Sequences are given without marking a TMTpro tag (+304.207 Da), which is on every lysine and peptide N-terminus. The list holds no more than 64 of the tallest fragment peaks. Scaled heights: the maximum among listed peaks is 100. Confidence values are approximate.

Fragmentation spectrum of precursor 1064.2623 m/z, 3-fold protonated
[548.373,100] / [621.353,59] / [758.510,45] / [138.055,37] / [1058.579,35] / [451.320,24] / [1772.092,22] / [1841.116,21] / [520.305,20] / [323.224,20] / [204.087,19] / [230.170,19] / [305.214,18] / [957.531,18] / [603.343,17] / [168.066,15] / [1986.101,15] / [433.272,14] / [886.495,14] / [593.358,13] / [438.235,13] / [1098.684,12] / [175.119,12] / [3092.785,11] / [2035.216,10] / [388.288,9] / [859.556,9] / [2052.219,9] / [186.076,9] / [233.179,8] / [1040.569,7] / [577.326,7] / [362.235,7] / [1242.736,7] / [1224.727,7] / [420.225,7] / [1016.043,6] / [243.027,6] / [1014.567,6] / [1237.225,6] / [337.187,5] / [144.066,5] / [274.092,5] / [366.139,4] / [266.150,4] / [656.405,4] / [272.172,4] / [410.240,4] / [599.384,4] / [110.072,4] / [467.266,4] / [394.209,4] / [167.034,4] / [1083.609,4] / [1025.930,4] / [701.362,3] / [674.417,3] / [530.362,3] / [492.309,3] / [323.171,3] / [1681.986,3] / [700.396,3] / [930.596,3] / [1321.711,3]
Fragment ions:
451.32: y1
548.37: y2
758.51: y4
859.56: y5
930.60: y6
1098.68: y8
593.36: y9++
1242.74: y10
1772.09: y12
362.24: b1
433.27: b2
520.31: b3
621.35: b4
886.50: b7
957.53: b8
1058.58: b9
530.36: y2-H2O
1224.73: y10-H2O
1841.12: y13-H3PO4
2035.22: y15-H3PO4
603.34: b4-H2O
700.40: b5-H2O
1040.57: b9-H2O
1321.71: b12-H3PO4
492.31: a3
266.15: int PPA
337.19: int PPAA
438.24: int PPAAT
674.42: int PKGS
305.21: tag ion
Putative IDs:
1) GASTPPAATPPS(+79.97)PKGSPAATPLPK (95%)
Precursor mass error: +0.9 ppm | Explained intensity: 65% | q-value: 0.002 | Order not shown by the fragments: P5-A7, P10-S12, P13-K14, P17-A18, P21-L22

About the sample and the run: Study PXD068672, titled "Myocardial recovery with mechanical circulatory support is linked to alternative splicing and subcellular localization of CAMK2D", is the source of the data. Origin (species): Homo sapiens. Sample details: material: left ventricular myocardium. Digestion protease: trypsin. Note that the instrument was Q Exactive HF-X. Fragment m/z values are singly charged equivalents where a charge could be assigned, and as recorded otherwise.